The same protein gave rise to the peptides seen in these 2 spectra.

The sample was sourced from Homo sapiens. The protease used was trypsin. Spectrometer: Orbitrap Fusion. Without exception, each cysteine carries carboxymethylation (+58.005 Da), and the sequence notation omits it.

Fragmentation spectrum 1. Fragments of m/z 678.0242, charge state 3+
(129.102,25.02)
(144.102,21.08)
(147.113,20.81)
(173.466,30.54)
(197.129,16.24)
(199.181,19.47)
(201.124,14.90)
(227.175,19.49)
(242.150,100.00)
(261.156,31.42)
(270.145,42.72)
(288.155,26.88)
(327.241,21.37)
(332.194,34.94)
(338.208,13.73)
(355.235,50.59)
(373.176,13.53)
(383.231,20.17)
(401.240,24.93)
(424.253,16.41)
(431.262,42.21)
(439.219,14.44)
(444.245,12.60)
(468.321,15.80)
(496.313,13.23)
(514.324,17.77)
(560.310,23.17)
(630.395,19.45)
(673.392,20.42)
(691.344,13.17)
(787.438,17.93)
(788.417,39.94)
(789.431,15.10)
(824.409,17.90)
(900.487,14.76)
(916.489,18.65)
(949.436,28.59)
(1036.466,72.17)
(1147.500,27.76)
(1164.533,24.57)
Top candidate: GAIILSSLLQSCDLEVANK [99%]
Peaks accounted for:
(129.102,25.02) (y1-H2O)
(144.102,21.08) (unknown)
(147.113,20.81) (y1)
(173.466,30.54) (unknown)
(197.129,16.24) (unknown)
(199.181,19.47) (internal-II-CO)
(201.124,14.90) (internal-LS)
(227.175,19.49) (internal-II)
(242.150,100.00) (b3)
(261.156,31.42) (y2)
(270.145,42.72) (internal-LSS-H2O)
(288.155,26.88) (internal-LSS)
(327.241,21.37) (a4)
(332.194,34.94) (y3)
(338.208,13.73) (unknown)
(355.235,50.59) (b4)
(373.176,13.53) (unknown)
(383.231,20.17) (unknown)
(401.240,24.93) (internal-ILSS)
(424.253,16.41) (unknown)
(431.262,42.21) (y4)
(439.219,14.44) (unknown)
(444.245,12.60) (unknown)
(468.321,15.80) (b5)
(496.313,13.23) (unknown)
(514.324,17.77) (unknown)
(560.310,23.17) (y5)
(630.395,19.45) (unknown)
(673.392,20.42) (y6)
(691.344,13.17) (unknown)
(787.438,17.93) (unknown)
(788.417,39.94) (y7)
(789.431,15.10) (unknown)
(824.409,17.90) (unknown)
(900.487,14.76) (unknown)
(916.489,18.65) (unknown)
(949.436,28.59) (y8)
(1036.466,72.17) (y9)
(1147.500,27.76) (y10-NH3)
(1164.533,24.57) (y10)

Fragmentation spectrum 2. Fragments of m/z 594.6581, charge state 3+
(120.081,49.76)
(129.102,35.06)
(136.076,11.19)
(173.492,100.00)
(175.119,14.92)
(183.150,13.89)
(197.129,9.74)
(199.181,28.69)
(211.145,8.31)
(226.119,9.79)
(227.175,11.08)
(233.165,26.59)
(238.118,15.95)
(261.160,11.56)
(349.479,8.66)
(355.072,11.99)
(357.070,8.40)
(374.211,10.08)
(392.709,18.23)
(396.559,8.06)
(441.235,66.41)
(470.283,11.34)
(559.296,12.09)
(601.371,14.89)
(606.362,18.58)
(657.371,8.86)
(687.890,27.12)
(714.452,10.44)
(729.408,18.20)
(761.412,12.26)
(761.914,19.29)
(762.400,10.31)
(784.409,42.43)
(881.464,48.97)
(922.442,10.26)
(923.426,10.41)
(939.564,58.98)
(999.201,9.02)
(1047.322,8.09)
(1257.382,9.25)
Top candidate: FLM(+15.99)YGSKPQIAEIIR [99%]
Peaks accounted for:
(120.081,49.76) (immonium F)
(129.102,35.06) (unknown)
(136.076,11.19) (immonium Y)
(173.492,100.00) (unknown)
(175.119,14.92) (y1)
(183.150,13.89) (unknown)
(197.129,9.74) (unknown)
(199.181,28.69) (unknown)
(211.145,8.31) (unknown)
(226.119,9.79) (unknown)
(227.175,11.08) (unknown)
(233.165,26.59) (a2)
(238.118,15.95) (unknown)
(261.160,11.56) (b2)
(349.479,8.66) (unknown)
(355.072,11.99) (unknown)
(357.070,8.40) (unknown)
(374.211,10.08) (unknown)
(392.709,18.23) (unknown)
(396.559,8.06) (unknown)
(441.235,66.41) (unknown)
(470.283,11.34) (y8^2)
(559.296,12.09) (unknown)
(601.371,14.89) (y5)
(606.362,18.58) (y11^2)
(657.371,8.86) (unknown)
(687.890,27.12) (y12^2)
(714.452,10.44) (y6)
(729.408,18.20) (y13-CH4SO^2)
(761.412,12.26) (y13^2)
(761.914,19.29) (y13^2 13C)
(762.400,10.31) (unknown)
(784.409,42.43) (unknown)
(881.464,48.97) (unknown)
(922.442,10.26) (b8-H2O)
(923.426,10.41) (b8-NH3)
(939.564,58.98) (y8)
(999.201,9.02) (unknown)
(1047.322,8.09) (unknown)
(1257.382,9.25) (unknown)

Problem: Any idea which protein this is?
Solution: Pumilio homolog 3 (PUM3, Q15397).

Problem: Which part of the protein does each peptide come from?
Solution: FLMYGSKPQIAEIIR (222-236), GAIILSSLLQSCDLEVANK (599-617).

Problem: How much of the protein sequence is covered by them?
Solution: Covered: 34 of 648 residues = 5%.